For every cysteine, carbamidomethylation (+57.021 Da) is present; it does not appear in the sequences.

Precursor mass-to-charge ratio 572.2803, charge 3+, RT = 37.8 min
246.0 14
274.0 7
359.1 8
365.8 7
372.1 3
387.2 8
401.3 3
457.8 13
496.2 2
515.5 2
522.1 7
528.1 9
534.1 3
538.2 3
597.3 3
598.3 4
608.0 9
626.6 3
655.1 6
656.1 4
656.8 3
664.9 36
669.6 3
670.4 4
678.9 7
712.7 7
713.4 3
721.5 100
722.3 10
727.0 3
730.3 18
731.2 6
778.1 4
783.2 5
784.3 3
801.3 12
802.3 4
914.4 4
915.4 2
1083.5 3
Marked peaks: a2 = 246.0, b2 = 274.0, y3 = 359.1, y6^2 = 365.8, b3 = 387.2, b8^2 or y8^2 = 457.8, y4 = 496.2, b14^3 = 528.1, y11^2 = 608.0, y12^2 = 664.9, b12^2 = 678.9, y13^2 = 721.5, y6 = 730.3, y6 iso1 = 731.2, y14^2 = 778.1, y7 or b7 = 801.3, y10-NH3 = 1083.5
Sequence: CLLNNADLAPHHPKD, probability 99%
Error: -3.9 ppm
Explained intensity: 74%
Bonds covered: 8 of 14
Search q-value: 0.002
Measured neutral mass: 1713.819 Da
Order taken from the database: N5-A9, P10-H11, P13-K14

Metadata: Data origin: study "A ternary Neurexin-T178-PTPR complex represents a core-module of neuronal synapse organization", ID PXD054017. Organisms in this study: Mus musculus and Rattus norvegicus. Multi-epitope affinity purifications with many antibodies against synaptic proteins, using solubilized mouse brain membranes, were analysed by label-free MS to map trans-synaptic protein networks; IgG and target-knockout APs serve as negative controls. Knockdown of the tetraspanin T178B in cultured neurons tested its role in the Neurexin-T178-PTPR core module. The sample: material: brain membrane fraction; treatment: affinity purification with anti-PTPRS; method: Orbitrap Elite, CID top10. The proteins were cleaved with trypsin. The fragments were produced by CID. Fragment tolerance: 0.5 m/z.